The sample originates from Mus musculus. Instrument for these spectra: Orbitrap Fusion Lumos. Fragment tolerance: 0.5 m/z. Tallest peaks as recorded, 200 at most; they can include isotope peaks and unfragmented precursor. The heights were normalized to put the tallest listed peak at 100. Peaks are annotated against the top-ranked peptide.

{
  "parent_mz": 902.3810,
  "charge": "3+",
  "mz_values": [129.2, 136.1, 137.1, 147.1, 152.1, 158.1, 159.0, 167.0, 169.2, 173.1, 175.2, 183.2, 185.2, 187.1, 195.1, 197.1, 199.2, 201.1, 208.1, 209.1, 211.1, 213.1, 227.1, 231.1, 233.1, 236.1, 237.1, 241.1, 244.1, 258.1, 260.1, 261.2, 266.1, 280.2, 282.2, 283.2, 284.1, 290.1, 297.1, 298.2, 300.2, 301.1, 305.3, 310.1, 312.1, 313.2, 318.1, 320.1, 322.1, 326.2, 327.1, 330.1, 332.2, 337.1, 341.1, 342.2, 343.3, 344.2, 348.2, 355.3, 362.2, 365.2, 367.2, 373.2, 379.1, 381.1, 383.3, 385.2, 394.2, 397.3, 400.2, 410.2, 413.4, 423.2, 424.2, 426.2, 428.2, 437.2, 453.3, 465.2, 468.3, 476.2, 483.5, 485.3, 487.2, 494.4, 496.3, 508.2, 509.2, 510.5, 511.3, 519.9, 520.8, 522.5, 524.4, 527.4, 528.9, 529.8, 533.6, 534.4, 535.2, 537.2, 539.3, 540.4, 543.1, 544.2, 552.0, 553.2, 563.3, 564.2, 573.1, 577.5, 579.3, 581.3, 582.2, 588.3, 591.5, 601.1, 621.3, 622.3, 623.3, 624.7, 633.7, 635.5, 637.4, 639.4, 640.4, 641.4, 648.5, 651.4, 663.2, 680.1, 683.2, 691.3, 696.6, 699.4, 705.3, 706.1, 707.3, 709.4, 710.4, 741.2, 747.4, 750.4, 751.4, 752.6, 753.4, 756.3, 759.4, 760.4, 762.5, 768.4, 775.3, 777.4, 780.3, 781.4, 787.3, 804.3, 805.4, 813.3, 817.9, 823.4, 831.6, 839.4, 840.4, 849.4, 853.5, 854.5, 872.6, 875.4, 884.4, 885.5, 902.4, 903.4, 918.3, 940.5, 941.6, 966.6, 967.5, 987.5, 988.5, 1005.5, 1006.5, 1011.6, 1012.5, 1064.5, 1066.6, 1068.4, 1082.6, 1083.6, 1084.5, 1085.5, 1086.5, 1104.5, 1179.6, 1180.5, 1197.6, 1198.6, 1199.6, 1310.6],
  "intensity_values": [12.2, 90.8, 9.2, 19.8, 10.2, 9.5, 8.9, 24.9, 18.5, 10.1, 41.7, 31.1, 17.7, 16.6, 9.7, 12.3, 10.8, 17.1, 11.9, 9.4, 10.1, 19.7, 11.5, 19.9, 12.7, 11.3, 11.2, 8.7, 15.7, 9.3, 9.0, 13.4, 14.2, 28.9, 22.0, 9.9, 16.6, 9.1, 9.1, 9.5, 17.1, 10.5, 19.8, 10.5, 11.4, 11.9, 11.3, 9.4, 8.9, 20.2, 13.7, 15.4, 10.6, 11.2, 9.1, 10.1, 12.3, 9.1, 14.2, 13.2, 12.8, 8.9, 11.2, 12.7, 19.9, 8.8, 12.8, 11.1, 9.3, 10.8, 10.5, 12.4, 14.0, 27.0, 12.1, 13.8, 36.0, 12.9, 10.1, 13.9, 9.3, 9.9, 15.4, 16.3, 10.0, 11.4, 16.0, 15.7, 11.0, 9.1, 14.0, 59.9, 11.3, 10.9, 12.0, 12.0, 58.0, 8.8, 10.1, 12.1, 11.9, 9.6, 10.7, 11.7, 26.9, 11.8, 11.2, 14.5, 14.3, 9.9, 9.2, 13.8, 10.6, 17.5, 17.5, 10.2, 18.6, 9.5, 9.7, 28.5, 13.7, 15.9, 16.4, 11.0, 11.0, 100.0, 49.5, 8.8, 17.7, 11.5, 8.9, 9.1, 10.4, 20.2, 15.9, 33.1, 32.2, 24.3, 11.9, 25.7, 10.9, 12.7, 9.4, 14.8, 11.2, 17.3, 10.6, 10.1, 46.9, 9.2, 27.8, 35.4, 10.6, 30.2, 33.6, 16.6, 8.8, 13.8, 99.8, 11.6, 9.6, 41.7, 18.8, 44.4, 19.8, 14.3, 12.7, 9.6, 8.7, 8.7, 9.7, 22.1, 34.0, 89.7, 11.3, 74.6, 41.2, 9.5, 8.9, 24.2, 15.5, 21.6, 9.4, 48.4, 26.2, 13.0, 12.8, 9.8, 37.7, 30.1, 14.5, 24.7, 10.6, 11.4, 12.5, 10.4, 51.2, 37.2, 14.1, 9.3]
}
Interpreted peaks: y1 +R (175.2), y3 +GF (379.1), y5 +PY (639.4), y6 +E (768.4), y7 +A (839.4), y8 +T (940.5), y9 +A (1011.6), y10 +A (1082.6), y11 +D (1197.6), b2 +ET (231.1), b4 +AA (373.2), b6 +AH (581.3), b7 +Q (709.4), b8 +A (780.3), b2-H2O (213.1), b3-H2O (284.1), b5-H2O (426.2), b6-H2O (563.3), b9-H2O (849.4), immonium Y (136.1), y5 iso1 (640.4), b7 iso1 (710.4), b8 iso1 (781.4), y7 iso1 (840.4), y8 iso1 (941.6), y9 iso1 (1012.5), y10 iso1 (1083.6), y11 iso1 (1198.6)
Possible identities:
  ETAAAHQASS(ph)S(ph)PPIDAATAEPYGFR (possible)
  ETAAAHQAS(ph)SS(ph)PPIDAATAEPYGFR (possible)
  ETAAAHQAS(ph)S(ph)SPPIDAATAEPYGFR (unlikely)
The doubt is over which residue is modified.
From protein: Microtubule-associated protein 1B (Map1b, P14873)
Residues: 1805-1829
Taxon: Mus musculus